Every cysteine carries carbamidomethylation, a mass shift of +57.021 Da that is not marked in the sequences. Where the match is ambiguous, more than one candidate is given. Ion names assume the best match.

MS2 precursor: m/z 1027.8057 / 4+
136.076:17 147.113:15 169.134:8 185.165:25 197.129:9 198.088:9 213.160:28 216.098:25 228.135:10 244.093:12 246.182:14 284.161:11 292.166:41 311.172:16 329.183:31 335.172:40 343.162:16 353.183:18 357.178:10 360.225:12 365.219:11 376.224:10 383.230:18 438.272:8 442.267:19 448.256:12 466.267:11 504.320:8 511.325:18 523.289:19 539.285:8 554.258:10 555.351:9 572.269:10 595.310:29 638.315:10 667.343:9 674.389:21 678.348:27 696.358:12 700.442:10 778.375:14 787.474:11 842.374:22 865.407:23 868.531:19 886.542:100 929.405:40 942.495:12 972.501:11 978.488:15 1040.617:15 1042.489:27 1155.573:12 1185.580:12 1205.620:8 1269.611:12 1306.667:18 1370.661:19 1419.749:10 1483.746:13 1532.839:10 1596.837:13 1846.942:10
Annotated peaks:
147.113,y1
246.182,y2
360.225,y3
523.289,y4
638.315,y5
842.374,y7
929.405,y8
1042.489,y9
1155.573,y10
1269.611,y11
1370.661,y12
1483.746,y13
1596.837,y14
213.160,b2
376.224,b3
504.320,b4
700.442,b6
787.474,b7
886.542,b8
1040.617,b10
778.375,y7-64
865.407,y8-64
978.488,y9-64
1205.620,y11-64
1306.667,y12-64
1419.749,y13-64
1532.839,y14-64
868.531,b8-18
185.165,a2
169.134,internal PV-28
197.129,internal PV
198.088,internal NT-18
216.098,internal NT
228.135,internal IN
244.093,internal GAD
284.161,internal PVS
292.166,internal YK
311.172,internal INT-18
329.183,internal INT
343.162,internal DIN
353.183,internal PGPT
357.178,internal GADI
383.230,internal PVSV
442.267,internal INTI
466.267,internal PGPTL
595.310,internal PGPTLE
136.076,imm. Y
Likeliest peptide: IVYKPVSVPGPTLETFVGADINTILITNLLSGM[Oxidation]DYNVK
Certainty: 99%
Modifications: oxidation on M33
Elemental formula: C188H303N43O57S
Calculated mass: 4107.1854 Da
Error: +2.0 ppm
Measured neutral mass: 4107.194 Da
Residues the ladder does not order: I1-V2, P5-V6, P9-G10, P11-I24, G32-M33

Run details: In terms of species, the sample is from Homo sapiens. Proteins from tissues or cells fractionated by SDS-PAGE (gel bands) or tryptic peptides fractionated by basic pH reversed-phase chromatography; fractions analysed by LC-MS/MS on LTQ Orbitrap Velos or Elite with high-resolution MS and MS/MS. The enzyme used for digestion was trypsin. Fragmentation technique: HCD.